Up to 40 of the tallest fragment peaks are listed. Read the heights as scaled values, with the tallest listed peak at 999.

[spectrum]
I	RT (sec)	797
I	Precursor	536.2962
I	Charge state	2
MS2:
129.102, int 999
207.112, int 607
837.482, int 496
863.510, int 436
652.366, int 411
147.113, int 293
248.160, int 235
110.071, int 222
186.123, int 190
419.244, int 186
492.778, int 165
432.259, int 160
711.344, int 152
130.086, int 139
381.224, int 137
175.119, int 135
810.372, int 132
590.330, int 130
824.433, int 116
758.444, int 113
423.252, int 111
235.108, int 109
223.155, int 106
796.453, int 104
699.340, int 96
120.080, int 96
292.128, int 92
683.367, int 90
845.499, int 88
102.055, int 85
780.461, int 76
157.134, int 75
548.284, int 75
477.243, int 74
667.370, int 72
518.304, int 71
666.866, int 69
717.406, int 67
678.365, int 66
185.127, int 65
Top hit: SFGKGAYITK (99%)
Mods: none
Formula: C50H78N12O14
Theoretical neutral mass: 1070.5760 Da
Cleavages seen: 9 of 9
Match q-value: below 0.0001
From protein: O-acetylhomoserine/O-acetylserine sulfhydrylase (Amuc_0790, B2UQ89)
Protein positions: 258-267
Protein's organism: Akkermansia muciniphila
Precursor neutral mass: 1070.578 Da
Order taken from the database: none
Ion assignments: 120.080 immonium F | 129.102 y(1)-H2O | 130.086 y(1)-NH3 | 147.113 y(1) | 186.123 int GK | 207.112 a(2) | 235.108 b(2) | 248.160 y(2) | 292.128 b(3) | 419.244 y(8)²⁺ | 477.243 b(5) | 492.778 y(9)²⁺ | 548.284 b(6) | 652.366 y(6) | 711.344 b(7) | 780.461 y(7) | 824.433 b(8) | 837.482 y(8)

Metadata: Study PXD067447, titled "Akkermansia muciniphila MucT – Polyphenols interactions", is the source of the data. The sample material stems from Akkermansia muciniphila ATCC BAA-835. The sample: strain: MucT (ATCC BAA-835); material: cells; medium: basal medium; treatment: vehicle control; time: 21 h. Digestion was done with trypsin. Acquisition details: instrument Orbitrap Exploris 480, fragmentation HCD.